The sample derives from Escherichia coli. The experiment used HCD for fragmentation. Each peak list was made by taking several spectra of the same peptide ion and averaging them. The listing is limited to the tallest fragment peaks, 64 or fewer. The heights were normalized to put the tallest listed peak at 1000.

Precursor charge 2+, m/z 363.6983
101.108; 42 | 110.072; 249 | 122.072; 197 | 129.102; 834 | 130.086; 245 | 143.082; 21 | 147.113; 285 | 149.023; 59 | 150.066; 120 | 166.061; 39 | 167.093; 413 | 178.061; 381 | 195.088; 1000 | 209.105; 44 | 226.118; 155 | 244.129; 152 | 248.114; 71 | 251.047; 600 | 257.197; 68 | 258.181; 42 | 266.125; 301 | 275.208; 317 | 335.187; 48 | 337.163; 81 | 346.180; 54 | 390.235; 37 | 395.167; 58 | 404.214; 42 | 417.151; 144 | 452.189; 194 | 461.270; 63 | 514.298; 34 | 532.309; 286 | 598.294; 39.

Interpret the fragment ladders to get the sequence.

The precursor, m/z 363.6983 with charge state 2+, has neutral mass 725.382 Da.

y ions, from the C-terminus, starting at water plus a proton (19.018):
y1 147.113: +128.095 = K
y2 275.208: +128.095 = K
y3 390.235: +115.027 = D
y4 461.270: +71.035 = A
y5 532.309: +71.039 = A
Final y -> MH+: 194.08 = a gap that could be G + H

In the b series, reading runs from the N-terminus and begins at a proton (1.007):
b2 195.088: +194.081 = a gap that could be G + H
b3 266.125: +71.037 = A
b4 337.163: +71.038 = A
b5 452.189: +115.026 = D
From the last b ion to the whole peptide (MH+ - H2O): 256.19 = a mass that would fit K + K

Together the steps give [194.081 Da]AADKK, with each open stretch written as its mass.

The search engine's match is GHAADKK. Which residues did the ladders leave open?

194.081 Da is GH, whose residues add up to 194.080.
Peptide mass: 725.382 Da (calculated).

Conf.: secure
Identified fragments:
147.113	y1
275.208	y2
390.235	y3
461.270	y4
532.309	y5
335.187	y6++
195.088	b2
266.125	b3
337.163	b4
452.189	b5
129.102	y1-H2O
130.086	y1-NH3
257.197	y2-H2O
258.181	y2-NH3
514.298	y5-H2O
248.114	b3-H2O
167.093	a2
143.082	internal AA
209.105	internal HA
244.129	internal DK
395.167	internal HAAD
101.108	imm. K
110.072	imm. H